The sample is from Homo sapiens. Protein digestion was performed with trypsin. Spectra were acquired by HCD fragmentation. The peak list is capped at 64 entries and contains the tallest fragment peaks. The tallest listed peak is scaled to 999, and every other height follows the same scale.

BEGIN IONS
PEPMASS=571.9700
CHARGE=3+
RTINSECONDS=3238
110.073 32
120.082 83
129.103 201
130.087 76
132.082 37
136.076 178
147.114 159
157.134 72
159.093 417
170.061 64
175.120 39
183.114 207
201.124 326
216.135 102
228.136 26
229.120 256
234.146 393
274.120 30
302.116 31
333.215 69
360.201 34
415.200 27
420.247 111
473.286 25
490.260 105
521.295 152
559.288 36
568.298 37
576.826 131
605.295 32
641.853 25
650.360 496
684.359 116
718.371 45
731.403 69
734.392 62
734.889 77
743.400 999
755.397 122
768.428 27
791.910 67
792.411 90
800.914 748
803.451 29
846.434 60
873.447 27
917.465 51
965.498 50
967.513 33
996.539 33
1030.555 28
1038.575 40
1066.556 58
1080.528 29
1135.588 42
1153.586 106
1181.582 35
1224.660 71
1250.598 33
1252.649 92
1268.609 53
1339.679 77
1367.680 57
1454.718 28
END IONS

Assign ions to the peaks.
y1 at 147.114; y2 at 234.146; y3 at 333.215; y4 at 420.247; y5 at 521.295; y6 at 684.359; y7 at 755.397; y9 at 996.539; y10(2+) at 576.826; y11(2+) at 650.360; y12(2+) at 743.400; y13(2+) at 800.914; b2 at 229.120; b3 at 415.200; b5 at 718.371; b8 at 1030.555; y1-H2O at 129.103; y1-NH3 at 130.087; y2-H2O at 216.135; y9-NH3(2+) at 490.260; y11-NH3(2+) at 641.853; y12-H2O(2+) at 734.392; y12-NH3(2+) at 734.889; y13-H2O(2+) at 791.910; a2 at 201.124; internal-DW-CO at 274.120; internal-DW at 302.116; immonium F at 120.082; immonium Y at 136.076; immonium W at 159.093; y13-H2O(2+) M+1 at 792.411

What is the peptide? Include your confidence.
{"LDWFRLQAYTSVSK": "99%"}

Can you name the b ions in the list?
b2, b3, b5 and b8.

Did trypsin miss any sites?
1 skipped, after R5.

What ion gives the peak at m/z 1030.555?
It is b8 at m/z 1030.555: the first 8 residues (LDWFRLQA), charge 1+.